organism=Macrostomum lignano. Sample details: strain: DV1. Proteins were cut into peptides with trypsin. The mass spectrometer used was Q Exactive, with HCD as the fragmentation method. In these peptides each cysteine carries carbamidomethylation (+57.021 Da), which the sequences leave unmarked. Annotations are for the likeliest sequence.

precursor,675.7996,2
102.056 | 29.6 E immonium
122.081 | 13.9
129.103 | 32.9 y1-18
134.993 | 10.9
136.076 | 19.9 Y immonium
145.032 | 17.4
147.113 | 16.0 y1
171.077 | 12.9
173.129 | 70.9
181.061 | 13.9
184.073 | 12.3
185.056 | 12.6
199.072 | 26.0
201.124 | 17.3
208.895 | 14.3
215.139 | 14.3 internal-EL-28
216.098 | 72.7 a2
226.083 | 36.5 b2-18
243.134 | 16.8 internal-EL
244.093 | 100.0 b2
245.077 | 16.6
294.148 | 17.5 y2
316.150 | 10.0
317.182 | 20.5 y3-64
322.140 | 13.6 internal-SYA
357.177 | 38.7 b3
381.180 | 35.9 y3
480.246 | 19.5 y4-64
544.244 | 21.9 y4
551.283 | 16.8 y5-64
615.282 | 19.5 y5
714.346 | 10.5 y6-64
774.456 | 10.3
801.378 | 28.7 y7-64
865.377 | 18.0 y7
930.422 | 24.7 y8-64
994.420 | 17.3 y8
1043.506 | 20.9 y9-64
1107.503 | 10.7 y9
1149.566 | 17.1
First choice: NELESYAYSM(ox)K [confident, 99%]
Theoretical neutral mass: 1349.5809 Da
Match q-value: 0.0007
Observed mass: 1349.585 Da